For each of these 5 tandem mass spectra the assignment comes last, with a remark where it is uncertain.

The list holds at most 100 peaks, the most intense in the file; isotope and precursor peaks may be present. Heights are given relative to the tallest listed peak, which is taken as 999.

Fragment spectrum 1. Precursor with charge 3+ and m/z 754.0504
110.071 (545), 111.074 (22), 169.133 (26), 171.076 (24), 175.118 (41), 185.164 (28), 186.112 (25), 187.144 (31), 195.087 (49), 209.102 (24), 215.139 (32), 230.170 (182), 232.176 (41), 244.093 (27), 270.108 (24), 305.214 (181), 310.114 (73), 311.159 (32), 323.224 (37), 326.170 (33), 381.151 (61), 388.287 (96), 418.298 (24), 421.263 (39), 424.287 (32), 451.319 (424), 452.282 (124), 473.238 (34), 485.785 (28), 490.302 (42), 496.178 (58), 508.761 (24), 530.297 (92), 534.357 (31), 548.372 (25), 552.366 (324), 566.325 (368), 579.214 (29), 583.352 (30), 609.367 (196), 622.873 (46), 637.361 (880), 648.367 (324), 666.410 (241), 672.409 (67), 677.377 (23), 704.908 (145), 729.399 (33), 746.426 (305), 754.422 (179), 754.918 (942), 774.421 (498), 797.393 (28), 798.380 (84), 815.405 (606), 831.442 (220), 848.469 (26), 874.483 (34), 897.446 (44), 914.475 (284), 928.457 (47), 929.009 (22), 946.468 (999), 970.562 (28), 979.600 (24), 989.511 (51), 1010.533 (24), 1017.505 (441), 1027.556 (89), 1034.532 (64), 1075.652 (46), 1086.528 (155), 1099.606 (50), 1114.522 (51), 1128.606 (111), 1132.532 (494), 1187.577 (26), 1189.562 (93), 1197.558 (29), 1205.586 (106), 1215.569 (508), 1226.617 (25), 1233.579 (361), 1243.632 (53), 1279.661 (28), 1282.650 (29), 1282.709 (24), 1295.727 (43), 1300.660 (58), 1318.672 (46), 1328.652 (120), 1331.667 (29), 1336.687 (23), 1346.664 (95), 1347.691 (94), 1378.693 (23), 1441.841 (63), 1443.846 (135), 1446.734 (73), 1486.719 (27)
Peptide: [+304.2071]-FNAHGDAN[+0.9840]TIVC[+45.9877]NTK[+304.2071], probability 90%
Fragment matches: 946.468 b6, 637.361 b3, 815.405 y4, 110.071 immonium H, 1215.569 b9-H2O, 774.421 b4, 1132.532 b8, 1017.505 b7, 451.319 y1, 566.325 b2, 1233.579 b9, 552.366 y2, 746.426 a4, 914.475 y5, 666.410 y3, 831.442 b5, 609.367 a3, 305.214 cleaved tag, 452.282 b1, 1328.652 b10-H2O, 1128.606 y7, 1205.586 a9, 1346.664 b10, 1027.556 y6, 798.380 y4-NH3, 310.114 internal HGD, 381.151 internal AHGD, 1243.632 y8, 989.511 a7, 1114.522 b8-H2O, 195.087 internal HG, 928.457 b6-H2O, 1318.672 a10, 897.446 y5-NH3, 215.139 internal TI, 424.287 a1, 187.144 internal TI-CO, 534.357 y2-H2O, 797.393 y4-H2O, 1486.719 y11, 244.093 internal GDA, 1010.533 y6-NH3, 209.102 internal AH, 111.074 immonium H M+1

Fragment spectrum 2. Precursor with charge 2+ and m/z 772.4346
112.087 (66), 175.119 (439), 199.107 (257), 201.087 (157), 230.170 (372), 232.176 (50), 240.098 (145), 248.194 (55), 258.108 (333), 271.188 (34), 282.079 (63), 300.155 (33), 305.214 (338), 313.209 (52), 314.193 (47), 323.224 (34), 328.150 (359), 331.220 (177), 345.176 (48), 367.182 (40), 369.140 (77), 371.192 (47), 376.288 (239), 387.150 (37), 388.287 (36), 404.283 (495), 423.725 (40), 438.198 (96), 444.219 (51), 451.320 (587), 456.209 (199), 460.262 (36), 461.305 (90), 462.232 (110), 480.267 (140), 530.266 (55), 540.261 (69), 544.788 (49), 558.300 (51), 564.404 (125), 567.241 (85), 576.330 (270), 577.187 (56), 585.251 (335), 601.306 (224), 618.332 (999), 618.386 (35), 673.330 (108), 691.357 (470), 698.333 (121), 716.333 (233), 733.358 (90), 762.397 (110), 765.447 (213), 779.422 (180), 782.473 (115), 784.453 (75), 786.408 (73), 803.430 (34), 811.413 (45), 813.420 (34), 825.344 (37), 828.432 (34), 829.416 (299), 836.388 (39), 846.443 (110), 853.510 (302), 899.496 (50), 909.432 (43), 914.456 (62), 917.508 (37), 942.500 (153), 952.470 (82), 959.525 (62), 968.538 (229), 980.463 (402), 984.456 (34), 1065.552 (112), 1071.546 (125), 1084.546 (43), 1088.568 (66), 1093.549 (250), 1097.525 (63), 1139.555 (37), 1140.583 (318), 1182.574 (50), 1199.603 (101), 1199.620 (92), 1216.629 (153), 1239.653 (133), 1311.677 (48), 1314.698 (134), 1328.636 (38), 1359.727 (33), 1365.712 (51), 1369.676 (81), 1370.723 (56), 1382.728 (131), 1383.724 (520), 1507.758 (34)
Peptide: [TMTpro]-VGDDAW[Dioxidation]IK[TMTpro], probability 90%
Fragment matches: 451.320 y1, 404.283 b1, 691.357 b4, 980.463 b6, 305.214 cleaved tag, 1140.583 y7, 853.510 y4, 576.330 b3, 1093.549 b7, 376.288 a1, 968.538 y5, 765.447 y3-NH3, 564.404 y2, 782.473 y3, 1065.552 y6-H2O, 762.397 b5, 461.305 b2, 952.470 a6

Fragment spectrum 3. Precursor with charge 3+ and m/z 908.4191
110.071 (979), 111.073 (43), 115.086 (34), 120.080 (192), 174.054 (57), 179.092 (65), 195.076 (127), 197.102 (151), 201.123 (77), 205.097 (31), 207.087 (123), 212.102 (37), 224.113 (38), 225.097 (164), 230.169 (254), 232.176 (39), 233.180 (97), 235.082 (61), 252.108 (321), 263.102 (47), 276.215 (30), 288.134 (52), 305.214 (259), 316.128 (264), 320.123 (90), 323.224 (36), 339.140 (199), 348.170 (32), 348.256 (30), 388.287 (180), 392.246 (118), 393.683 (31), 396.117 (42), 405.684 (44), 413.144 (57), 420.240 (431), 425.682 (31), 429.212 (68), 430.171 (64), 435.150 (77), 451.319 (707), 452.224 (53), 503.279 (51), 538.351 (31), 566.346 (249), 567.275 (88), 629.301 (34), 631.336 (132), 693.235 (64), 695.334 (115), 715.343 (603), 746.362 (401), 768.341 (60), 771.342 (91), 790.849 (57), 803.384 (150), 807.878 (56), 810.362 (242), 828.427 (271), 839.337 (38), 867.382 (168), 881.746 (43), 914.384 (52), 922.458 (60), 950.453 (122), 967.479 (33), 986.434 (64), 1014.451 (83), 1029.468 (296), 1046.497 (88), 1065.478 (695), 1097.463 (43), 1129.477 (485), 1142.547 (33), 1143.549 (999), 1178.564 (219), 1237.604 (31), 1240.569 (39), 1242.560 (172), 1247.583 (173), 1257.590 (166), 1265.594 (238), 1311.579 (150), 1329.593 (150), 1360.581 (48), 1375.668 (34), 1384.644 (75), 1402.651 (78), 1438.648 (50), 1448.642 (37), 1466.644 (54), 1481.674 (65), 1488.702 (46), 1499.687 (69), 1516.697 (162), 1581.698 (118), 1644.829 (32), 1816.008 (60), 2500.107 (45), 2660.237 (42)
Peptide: [+304.2071]-DM[+15.9949]QDGFDISHNPW[+31.9898]IC[+45.9877]DK[+304.2071], probability 40%
Fragment matches: 1143.549 y6, 110.071 immonium H, 451.319 y1, 1065.478 b7-CH4SO, 715.343 y3, 1129.477 b7, 420.240 b1, 746.362 b4-CH4SO, 252.108 internal HN, 1029.468 y5-NH3, 828.427 y4, 316.128 internal PW[+31.9898], 305.214 cleaved tag, 566.346 y2, 810.362 b4, 1265.594 b9-CH4SO, 1178.564 b8-CH4SO, 339.140 internal SHN, 120.080 immonium F, 1242.560 b8, 867.382 b5, 1257.590 y7, 225.097 internal SH, 1516.697 b11-CH4SO, 197.102 internal SH-CO, 803.384 b5-CH4SO, 1329.593 b9, 1311.579 b9-H2O, 631.336 b3-CH4SO, 207.087 internal SH-H2O, 950.453 b6-CH4SO, 392.246 a1, 695.334 b3, 320.123 internal DGF, 567.275 b2, 1046.497 y5, 1014.451 b6, 1402.651 b10-CH4SO, 201.123 internal IS, 435.150 internal DGFD, 429.212 internal PW[+31.9898]I, 1481.674 y9, 693.235 internal PW[+31.9898]IC[+45.9877]D, 430.171 internal NPW[+31.9898], 790.849 b11++, 1466.644 b10, 452.224 internal ISHN, 288.134 internal PW[+31.9898]-CO, 503.279 b2-CH4SO, 1438.648 a10, 263.102 internal FD, 111.073 immonium H M+1, 1240.569 y7-NH3, 224.113 internal HN-CO, 212.102 internal NP, 1448.642 b10-H2O, 629.301 y7++, 205.097 internal GF

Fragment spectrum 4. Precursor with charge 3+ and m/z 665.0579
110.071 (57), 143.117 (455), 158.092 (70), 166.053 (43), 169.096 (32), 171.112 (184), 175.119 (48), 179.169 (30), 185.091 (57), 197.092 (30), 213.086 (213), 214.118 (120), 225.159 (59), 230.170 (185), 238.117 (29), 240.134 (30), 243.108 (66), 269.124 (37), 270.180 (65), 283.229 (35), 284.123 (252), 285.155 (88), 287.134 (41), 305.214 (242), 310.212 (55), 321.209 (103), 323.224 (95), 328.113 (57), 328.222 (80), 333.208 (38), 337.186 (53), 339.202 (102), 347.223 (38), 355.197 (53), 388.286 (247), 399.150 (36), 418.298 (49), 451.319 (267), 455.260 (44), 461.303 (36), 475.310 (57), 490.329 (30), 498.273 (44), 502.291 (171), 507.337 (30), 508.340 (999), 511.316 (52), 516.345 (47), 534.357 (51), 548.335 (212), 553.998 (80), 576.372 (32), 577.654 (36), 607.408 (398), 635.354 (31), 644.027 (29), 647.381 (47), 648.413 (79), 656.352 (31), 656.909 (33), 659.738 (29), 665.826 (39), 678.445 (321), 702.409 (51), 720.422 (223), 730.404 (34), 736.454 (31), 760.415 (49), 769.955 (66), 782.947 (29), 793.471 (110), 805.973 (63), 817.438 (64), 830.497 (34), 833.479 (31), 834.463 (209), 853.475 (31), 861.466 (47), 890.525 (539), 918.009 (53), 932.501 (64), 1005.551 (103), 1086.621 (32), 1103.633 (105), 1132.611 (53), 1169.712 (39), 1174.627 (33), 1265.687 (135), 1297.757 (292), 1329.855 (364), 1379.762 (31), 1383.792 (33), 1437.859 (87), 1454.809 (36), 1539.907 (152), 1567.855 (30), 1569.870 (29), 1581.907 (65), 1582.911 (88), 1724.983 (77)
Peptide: GIVNATK[TMTpro]DPDAVGK[TMTpro], probability 99%
Fragment matches: 508.340 y2, 890.525 y6, 143.117 a2, 607.408 y3, 678.445 y4, 451.319 y1, 284.123 internal PDA, 305.214 cleaved tag, 720.422 internal ATK[TMTpro]D, 171.112 b2, 793.471 y5, 1103.633 b8, 1005.551 y7, 285.155 internal VNA, 1437.859 y8, 769.955 y9++, 270.180 b3, 328.113 internal DPD, 760.415 internal K[TMTpro]DPD, 455.260 b5, 287.134 internal NAT, 269.124 internal NAT-H2O, 399.150 internal DPDA, 490.329 y2-H2O

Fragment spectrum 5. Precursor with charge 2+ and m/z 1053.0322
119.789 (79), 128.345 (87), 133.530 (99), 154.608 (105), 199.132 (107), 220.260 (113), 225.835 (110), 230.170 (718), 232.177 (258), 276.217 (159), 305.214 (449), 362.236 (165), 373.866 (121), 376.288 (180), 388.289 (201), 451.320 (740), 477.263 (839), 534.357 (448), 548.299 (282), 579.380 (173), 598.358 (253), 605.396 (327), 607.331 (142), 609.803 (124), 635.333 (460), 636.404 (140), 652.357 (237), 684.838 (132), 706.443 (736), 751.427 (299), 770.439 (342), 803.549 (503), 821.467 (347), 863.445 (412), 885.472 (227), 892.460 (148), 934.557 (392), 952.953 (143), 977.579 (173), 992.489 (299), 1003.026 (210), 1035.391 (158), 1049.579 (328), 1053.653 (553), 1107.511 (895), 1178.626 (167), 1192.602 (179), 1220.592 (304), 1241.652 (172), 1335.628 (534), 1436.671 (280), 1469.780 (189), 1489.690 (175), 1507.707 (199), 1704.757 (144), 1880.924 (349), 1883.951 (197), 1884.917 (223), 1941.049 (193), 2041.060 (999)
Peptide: [TMTpro]-GDASK[Succinyl]EDIDTAM[Oxidation]K[TMTpro], probability 90%
Fragment matches: 1107.511 b7, 477.263 b2, 451.320 y1, 706.443 y4-CH4SO, 1335.628 b9, 635.333 b4, 305.214 cleaved tag, 534.357 y2-CH4SO, 863.445 b5, 934.557 y6-CH4SO, 821.467 y5-CH4SO, 770.439 y4, 1049.579 y7-CH4SO, 605.396 y3-CH4SO, 1220.592 b8, 992.489 b6, 548.299 b3, 1436.671 b10, 598.358 y2, 885.472 y5, 1507.707 b11, 1192.602 a8, 1489.690 b11-H2O, 1178.626 y8-CH4SO, 362.236 b1

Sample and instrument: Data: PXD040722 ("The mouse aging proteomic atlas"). The sample was prepared from Mus musculus. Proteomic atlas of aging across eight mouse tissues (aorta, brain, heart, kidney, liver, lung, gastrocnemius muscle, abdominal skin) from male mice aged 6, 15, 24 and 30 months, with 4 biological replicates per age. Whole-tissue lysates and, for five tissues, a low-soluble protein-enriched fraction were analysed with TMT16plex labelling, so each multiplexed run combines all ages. Digested with trypsin. The instrument was Orbitrap Fusion Lumos.